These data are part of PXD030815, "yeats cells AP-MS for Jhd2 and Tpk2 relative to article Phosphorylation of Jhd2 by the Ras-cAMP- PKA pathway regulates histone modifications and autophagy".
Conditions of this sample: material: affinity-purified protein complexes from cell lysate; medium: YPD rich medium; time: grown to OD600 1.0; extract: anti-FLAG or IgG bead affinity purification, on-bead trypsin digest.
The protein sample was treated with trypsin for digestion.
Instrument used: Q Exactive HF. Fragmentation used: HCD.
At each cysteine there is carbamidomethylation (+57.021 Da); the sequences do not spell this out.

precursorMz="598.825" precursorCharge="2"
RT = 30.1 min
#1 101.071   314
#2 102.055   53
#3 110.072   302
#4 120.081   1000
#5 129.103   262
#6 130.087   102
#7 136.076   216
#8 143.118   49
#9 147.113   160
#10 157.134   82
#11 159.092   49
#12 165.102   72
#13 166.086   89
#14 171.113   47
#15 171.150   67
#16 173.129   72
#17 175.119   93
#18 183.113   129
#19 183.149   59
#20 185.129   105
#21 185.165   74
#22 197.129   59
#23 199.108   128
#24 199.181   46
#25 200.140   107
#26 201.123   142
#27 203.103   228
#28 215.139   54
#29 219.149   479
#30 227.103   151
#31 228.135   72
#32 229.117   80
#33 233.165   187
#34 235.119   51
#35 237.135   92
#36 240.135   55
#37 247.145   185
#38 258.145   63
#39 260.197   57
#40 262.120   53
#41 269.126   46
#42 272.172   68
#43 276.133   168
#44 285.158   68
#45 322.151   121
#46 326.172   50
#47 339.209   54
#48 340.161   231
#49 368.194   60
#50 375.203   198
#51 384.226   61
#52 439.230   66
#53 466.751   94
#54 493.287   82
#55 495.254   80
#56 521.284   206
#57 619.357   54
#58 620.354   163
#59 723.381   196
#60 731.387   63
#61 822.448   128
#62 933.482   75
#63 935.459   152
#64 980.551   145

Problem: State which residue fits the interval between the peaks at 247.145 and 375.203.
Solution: The observed gap, 128.058, agrees with the residue mass of glutamine (Q), 128.059.

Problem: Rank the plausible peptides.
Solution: VFQVGNIVHPS
Confidence: high
Alternatives: none close

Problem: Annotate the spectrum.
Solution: immonium Q (101.071), immonium H (110.072), immonium F (120.081), y2 (203.103), a2 (219.149), b2 (247.145), internal QVG (285.158), y3-H2O (322.151), y3 (340.161), b3 (375.203), internal VGNI (384.226), y4 (439.230), y9-H2O++ (466.751), y7 (723.381), y8 (822.448), y9-NH3 (933.482)

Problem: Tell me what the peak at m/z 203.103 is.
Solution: The identity of the m/z 203.103 peak is y2: the last 2 residues (PS), charge 1+.

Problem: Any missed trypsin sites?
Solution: No missed cleavages.

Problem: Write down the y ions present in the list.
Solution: y2, y3, y4, y7 and y8.